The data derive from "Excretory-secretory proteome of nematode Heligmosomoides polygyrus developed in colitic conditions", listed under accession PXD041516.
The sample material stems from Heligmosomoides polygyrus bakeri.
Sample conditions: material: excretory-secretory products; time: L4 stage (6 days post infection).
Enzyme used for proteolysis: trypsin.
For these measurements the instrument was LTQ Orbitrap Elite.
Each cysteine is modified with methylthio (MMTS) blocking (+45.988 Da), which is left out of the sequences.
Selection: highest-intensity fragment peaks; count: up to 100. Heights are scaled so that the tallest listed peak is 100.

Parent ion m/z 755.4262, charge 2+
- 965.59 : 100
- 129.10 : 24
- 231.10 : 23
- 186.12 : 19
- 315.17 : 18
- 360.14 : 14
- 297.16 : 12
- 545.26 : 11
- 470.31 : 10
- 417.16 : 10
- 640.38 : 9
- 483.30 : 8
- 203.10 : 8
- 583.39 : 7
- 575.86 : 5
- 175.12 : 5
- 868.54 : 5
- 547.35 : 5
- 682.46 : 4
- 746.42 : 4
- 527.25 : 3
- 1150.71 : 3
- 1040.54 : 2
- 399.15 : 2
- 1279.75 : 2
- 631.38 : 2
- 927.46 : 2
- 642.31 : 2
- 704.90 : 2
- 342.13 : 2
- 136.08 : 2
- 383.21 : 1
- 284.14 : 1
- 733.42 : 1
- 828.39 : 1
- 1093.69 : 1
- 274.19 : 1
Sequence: TEEGKPWVLPVVR
Posterior probability: 0.99
Theoretical neutral mass: 1508.8351 Da
Error: +1.8 ppm
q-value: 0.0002
Protein match: Aspartate aminotransferase (HPBE_LOCUS6469, A0A183FI07)
Residues: 40-52
Protein's organism: Heligmosomoides polygyrus
Measured neutral mass: 1508.838 Da
Stretches of unproven order: P10-V11
Assigned peaks: y1 = 175.12 | int GK = 186.12 | a2 = 203.10 | b2 = 231.10 | y2 = 274.19 | int PW = 284.14 | int EGK-18 = 297.16 | int EGK = 315.17 | b3-18 = 342.13 | b3 = 360.14 | int PWV = 383.21 | b4-18 = 399.15 | b4 = 417.16 | y4 = 470.31 | y8^2 = 483.30 | b5-18 = 527.25 | b5 = 545.26 | y9^2 = 547.35 | y10^2 = 575.86 | y5 = 583.39 | y11-18^2 = 631.38 | y11^2 = 640.38 | b6 = 642.31 | y6 = 682.46 | y12^2 = 704.90 | prec-18^2 = 746.42 | b7 = 828.39 | y7 = 868.54 | b8 = 927.46 | y8 = 965.59 | b9 = 1040.54 | y9 = 1093.69 | y10 = 1150.71 | y11 = 1279.75